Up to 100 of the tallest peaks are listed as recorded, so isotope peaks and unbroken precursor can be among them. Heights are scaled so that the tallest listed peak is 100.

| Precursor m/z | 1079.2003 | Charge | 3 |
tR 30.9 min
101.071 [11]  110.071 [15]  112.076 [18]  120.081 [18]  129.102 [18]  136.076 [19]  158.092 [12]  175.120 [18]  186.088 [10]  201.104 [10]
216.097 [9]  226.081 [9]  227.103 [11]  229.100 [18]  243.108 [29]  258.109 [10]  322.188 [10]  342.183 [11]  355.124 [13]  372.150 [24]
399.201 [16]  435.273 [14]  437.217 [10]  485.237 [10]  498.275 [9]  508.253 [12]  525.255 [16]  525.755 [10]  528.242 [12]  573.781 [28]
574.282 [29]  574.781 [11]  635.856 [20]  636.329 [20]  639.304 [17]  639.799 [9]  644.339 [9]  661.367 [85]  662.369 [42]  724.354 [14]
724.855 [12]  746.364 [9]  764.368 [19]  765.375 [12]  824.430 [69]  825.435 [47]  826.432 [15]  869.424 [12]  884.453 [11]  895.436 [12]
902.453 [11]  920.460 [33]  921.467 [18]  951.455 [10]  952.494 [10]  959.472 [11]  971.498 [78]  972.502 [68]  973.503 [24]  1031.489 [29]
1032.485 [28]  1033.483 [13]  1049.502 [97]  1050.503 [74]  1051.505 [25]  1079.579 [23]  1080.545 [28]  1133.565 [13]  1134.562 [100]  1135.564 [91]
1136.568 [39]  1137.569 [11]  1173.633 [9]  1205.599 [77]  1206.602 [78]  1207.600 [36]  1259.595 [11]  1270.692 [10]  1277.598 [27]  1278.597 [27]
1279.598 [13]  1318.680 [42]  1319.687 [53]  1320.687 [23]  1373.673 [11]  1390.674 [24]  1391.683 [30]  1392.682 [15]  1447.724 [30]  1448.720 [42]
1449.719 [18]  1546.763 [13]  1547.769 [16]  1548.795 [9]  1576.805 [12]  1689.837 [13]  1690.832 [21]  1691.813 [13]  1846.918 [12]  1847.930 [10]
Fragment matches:
y(1)	175.120
y(2)	322.188
y(3)	435.273
y(5)	661.367
y(6)	824.430
y(7)	971.498
y(8)	1134.562
y(9)	1205.599
y(10)	1318.680
y(13)	1689.837
b(4)	437.217
b(5)	508.253
b(7)	764.368
b(8)	920.460
b(9)	1049.502
b(9)++	525.255
b(10)++	573.781
b(11)	1277.598
b(11)++	639.304
b(12)	1390.674
b(13)++	724.354
b(14)	1546.763
b(17)++	959.472
b(21)++	1206.602
y(1)-NH3	158.092
y(5)-NH3	644.339
y(23)-NH3++	1391.683
b(7)-H2O	746.364
b(8)-H2O	902.453
b(9)-H2O	1031.489
b(11)-H2O	1259.595
b(25)-H2O++	1448.720
internal-PM-CO	201.104
internal-EP	227.103
internal-PM	229.100
internal-NQ	243.108
internal-QE	258.109
internal-PMI	342.183
internal-NQE	372.150
internal-GVNQ	399.201
internal-NQEL	485.237
internal-PMIGV	498.275
Q immonium	101.071
H immonium	110.071
F immonium	120.081
Y immonium	136.076
b(9)++ isotope	525.755
b(10)++ isotope	574.282
b(10)++ 2nd isotope	574.781
y(5) isotope	662.369
b(13)++ isotope	724.855
b(7) isotope	765.375
y(6) isotope	825.435
y(6) 2nd isotope	826.432
b(8) isotope	921.467
y(7) isotope	972.502
y(7) 2nd isotope	973.503
b(9)-H2O isotope	1032.485
b(9)-H2O 2nd isotope	1033.483
b(9) isotope	1050.503
b(9) 2nd isotope	1051.505
y(8) isotope	1135.564
y(8) 2nd isotope	1136.568
y(8) 3rd isotope	1137.569
b(11) isotope	1278.597
b(11) 2nd isotope	1279.598
y(10) isotope	1319.687
y(10) 2nd isotope	1320.687
b(14) isotope	1547.769
y(13) isotope	1690.832
Sequence: EGIHAQQK[Formyl]EPMIGVNQELAYFYPELFR [fairly confident]
Mods: formylation on K8 | Chemical formula: C148H219N37O43S | Monoisotopic mass: 3234.5808 Da | Matched intensity: 82% | Backbone bonds with an ion: 19 of 26 | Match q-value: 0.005

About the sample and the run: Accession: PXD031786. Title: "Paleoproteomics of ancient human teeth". Organism: Homo sapiens. Metaproteomes of ancient human teeth from historic sites were characterised by shotgun proteomics to identify human and microbial proteins and their origins. Several teeth were each analysed as multiple sub-samples, using an iterative database search strategy. Experimental condition: material: ancient tooth. Protease used: trypsin. Data were collected on Orbitrap Exploris 480.